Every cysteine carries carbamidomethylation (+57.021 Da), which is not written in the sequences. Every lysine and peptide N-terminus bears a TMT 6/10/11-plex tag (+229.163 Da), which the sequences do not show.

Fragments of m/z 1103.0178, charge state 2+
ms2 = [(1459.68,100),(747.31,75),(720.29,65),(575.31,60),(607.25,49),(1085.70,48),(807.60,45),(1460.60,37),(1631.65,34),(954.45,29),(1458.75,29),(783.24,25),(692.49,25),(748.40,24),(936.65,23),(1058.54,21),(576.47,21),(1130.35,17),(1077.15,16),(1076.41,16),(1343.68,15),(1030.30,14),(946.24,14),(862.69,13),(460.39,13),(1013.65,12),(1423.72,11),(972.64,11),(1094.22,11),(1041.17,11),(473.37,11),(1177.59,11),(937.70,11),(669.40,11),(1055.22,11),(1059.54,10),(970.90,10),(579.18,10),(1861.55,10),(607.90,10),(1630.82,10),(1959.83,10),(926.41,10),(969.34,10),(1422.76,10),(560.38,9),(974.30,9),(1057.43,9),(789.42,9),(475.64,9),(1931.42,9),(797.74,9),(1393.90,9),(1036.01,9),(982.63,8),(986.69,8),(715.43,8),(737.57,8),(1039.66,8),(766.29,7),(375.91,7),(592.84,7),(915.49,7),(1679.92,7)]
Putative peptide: DAGFYWCLTN[Deamidated]GDTLWR (fair)
Observed mass: 2204.021 Da
Interpreted peaks: 575.31 y4; 747.31 y6; 1076.41 y9; 1422.76 y11; 473.37 b3; 783.24 b5; 969.34 b6; 1343.68 b9; 1458.75 b10; 1630.82 b12; 1058.54 y9-H2O; 766.29 b5-NH3; 1094.22 prec-H2O^2; 576.47 y4 13C; 748.40 y6 13C; 1059.54 y9-H2O 13C

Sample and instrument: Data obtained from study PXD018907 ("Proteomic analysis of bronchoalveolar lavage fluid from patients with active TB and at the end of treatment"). This one is from Homo sapiens. Experimental condition: material: bronchoalveolar lavage fluid supernatant; mixed groups: active TB pretreatment and end of treatment in one TMT set; extract: albumin and IgG depleted, C18 StageTip fractionated peptides; fraction: fraction 5. The digest was prepared with trypsin. The mass spectrometer used was Orbitrap Fusion Lumos, with CID as the fragmentation method. Fragment tolerance: 0.5 m/z.